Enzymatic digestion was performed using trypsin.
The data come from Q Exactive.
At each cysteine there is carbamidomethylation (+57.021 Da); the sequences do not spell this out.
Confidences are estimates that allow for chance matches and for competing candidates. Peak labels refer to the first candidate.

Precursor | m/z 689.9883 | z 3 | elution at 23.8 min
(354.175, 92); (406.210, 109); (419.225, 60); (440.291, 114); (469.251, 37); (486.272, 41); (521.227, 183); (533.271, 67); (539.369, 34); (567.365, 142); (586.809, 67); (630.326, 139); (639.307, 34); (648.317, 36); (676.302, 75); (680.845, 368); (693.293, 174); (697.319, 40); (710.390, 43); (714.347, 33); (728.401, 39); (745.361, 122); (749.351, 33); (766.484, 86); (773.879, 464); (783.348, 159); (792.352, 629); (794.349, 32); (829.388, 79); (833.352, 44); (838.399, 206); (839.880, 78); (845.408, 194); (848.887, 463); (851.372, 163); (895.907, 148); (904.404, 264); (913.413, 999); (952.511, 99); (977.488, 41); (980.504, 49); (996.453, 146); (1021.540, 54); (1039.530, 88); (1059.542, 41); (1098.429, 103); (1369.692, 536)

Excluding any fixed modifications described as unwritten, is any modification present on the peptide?
No modification to report.

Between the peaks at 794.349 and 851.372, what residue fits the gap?
Peak-to-peak difference 57.023; matches glycine (G), residue mass 57.021.

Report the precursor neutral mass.
2066.943 Da, from (m/z − 1.00728) × 3.

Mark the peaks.
419.225 (y5), 533.271 (y6), 693.293 (y7), 794.349 (y8), 851.372 (y9), 1098.429 (y11), 792.352 (y15²⁺), 848.887 (y16²⁺), 913.413 (y17²⁺), 728.401 (b6), 833.352 (y9-H2O), 783.348 (y15-H2O²⁺), 839.880 (y16-H2O²⁺), 904.404 (y17-H2O²⁺), 710.390 (b6-H2O), 952.511 (b8-H2O), 1039.530 (b9-H2O), 486.272 (int EISR)

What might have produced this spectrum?
- EIEISRLESCGTCNGSGAK, probability 99%

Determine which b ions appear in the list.
b6.